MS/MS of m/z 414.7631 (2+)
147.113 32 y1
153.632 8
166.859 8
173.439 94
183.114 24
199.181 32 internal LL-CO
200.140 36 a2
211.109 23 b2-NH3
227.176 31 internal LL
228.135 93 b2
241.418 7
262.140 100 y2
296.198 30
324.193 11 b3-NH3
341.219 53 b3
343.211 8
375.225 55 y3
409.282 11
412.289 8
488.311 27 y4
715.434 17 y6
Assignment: INLLIDK
Confidence: near certain
Modifications: none; Explained intensity: 72%; Bonds covered: 6 of 6; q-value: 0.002; Neutral mass: 827.512 Da; Order taken from the database: none

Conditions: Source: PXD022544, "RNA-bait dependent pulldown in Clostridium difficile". The sample was taken from Clostridioides difficile 630. Bait RNAs coupled to adaptor-biotin streptavidin Dynabeads M-270; lysate applied, washed, eluted with LDS sample buffer; LC-MS/MS on Orbitrap Fusion. Sample conditions: strain: 630; material: cell lysate; extract: RNA-bait pull-down eluate (streptavidin beads). Peptides were generated by digestion with trypsin. Note that the data were acquired on Orbitrap Fusion with HCD fragmentation.